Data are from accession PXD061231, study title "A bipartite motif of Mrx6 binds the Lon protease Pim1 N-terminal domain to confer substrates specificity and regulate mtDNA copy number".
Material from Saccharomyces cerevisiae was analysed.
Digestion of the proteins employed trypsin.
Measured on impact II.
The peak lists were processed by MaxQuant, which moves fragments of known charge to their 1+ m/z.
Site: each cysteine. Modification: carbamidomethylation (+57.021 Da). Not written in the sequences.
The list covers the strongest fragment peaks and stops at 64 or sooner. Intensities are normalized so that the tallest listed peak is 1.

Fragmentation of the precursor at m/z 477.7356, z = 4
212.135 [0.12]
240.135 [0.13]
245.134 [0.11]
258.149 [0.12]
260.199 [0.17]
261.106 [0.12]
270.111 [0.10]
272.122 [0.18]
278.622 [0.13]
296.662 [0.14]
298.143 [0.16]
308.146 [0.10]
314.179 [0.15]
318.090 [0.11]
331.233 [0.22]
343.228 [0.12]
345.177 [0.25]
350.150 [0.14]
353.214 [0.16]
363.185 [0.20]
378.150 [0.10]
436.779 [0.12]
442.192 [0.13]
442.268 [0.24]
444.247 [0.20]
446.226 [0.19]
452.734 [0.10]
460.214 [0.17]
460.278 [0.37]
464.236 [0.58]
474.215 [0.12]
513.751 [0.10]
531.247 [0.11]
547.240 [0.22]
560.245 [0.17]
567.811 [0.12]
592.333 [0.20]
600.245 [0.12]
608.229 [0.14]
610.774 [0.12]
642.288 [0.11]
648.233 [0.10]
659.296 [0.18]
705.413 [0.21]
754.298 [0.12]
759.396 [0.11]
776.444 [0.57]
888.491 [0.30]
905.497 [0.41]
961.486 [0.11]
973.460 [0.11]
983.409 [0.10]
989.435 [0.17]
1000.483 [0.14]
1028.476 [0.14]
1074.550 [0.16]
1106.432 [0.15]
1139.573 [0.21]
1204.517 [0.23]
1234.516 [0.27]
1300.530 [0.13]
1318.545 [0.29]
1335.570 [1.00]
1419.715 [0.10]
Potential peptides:
1) TKDNNSEKTSDDIEALK, probable, 90%
Molecular formula: C77H130N22O34 | Precursor error: +0.7 ppm | Share of listed intensity explained: 28% | Bond coverage: 6 of 16 | Protein match: Lon protease homolog, mitochondrial (PIM1, P36775)
Ion assignments: 260.199 = y2, 278.622 = b5-NH3++, 331.233 = y3, 345.177 = b3, 442.192 = b4-NH3, 442.268 = y4-H2O, 446.226 = internal-SEKT, 460.278 = y4, 610.774 = b11++, 642.288 = b6-H2O, 1000.483 = b9-H2O, 1318.545 = b12-NH3, 1335.570 = b12